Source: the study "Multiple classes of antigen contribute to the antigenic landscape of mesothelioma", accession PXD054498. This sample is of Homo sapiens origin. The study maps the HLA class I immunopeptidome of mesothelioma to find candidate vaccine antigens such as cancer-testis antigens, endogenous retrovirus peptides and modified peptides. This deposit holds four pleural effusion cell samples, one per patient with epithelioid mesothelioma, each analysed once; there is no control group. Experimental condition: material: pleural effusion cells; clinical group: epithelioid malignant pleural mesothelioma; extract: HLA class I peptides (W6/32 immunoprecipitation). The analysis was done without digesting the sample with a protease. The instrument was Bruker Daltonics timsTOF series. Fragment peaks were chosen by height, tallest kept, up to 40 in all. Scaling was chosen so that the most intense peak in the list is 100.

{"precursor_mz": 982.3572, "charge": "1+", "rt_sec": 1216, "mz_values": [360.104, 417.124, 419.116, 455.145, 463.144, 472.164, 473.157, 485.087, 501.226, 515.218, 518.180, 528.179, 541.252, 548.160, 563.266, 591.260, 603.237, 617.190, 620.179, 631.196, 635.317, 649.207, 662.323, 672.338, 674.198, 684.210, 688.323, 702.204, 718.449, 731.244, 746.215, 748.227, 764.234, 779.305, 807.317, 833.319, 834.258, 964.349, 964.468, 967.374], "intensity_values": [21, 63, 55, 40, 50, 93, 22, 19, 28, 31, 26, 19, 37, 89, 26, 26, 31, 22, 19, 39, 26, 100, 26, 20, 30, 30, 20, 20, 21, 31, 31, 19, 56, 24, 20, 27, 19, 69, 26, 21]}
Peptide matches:
#1 GEDDMTDSL, probability 99%
Modified residues: none
Monoisotopic mass: 981.3597 Da
Bonds covered: 4 of 8
Protein's organism: Homo sapiens
Precursor neutral mass: 981.350 Da
Order not fixed by the main ion series: G1-D4, S8-L9
Marked peaks: 649.207 (b6) | 548.160 (b5) | 964.349 (precursor-H2O) | 417.124 (b4) | 764.234 (b7) | 463.144 (internal DDMT) | 631.196 (b6-H2O) | 746.215 (b7-H2O) | 360.104 (internal EDD)